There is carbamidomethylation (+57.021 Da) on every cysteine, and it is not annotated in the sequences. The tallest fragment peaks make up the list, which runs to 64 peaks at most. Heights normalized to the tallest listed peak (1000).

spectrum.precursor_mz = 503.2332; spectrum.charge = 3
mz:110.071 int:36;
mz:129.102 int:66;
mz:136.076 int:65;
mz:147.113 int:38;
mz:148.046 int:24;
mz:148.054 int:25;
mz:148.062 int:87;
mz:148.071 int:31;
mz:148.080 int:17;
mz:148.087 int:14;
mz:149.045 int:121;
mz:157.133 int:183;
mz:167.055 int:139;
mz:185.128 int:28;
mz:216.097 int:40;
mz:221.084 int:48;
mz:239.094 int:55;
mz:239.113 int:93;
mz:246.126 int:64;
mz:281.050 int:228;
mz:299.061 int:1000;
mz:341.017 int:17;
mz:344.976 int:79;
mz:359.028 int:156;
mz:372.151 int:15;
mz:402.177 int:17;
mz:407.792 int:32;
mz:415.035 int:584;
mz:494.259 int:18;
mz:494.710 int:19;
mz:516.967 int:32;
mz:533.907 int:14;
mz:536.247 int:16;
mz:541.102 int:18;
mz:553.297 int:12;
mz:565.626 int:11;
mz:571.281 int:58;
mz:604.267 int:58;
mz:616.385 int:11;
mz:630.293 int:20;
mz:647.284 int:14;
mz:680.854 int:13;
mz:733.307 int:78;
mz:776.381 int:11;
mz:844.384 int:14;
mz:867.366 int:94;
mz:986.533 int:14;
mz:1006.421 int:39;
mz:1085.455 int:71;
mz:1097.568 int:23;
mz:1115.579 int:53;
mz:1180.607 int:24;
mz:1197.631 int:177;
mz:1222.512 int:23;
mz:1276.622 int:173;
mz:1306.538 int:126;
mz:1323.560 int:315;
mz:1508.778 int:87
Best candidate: AITHYEEQM[+15.9949]NQK [0.99]
PTMs: oxidation on M9 | Elemental formula: C63H98N18O23S | Calculated mass: 1506.6773 Da | Intensity explained: 20% | Bond coverage: 6 of 11 | Protein's organism: Mus musculus | Residues whose order the peaks leave open: A1-I2, Y5-E7, M9-Q11
Identified fragments: 110.071 is H immonium, 129.102 is y1-H2O, 136.076 is Y immonium, 147.113 is y1, 157.133 is a2, 185.128 is b2, 536.247 is y4, 647.284 is y5-NH3, 844.384 is b7, 1085.455 is y8, 1222.512 is y9, 1306.538 is y10-NH3, 1323.560 is y10

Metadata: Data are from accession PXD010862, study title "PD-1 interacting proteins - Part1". organism=Mus musculus. The protease here was trypsin. Spectrometer: Orbitrap Fusion Lumos. Peaks come from MaxQuant's processed lists, in which most multiply charged fragments are given as 1+.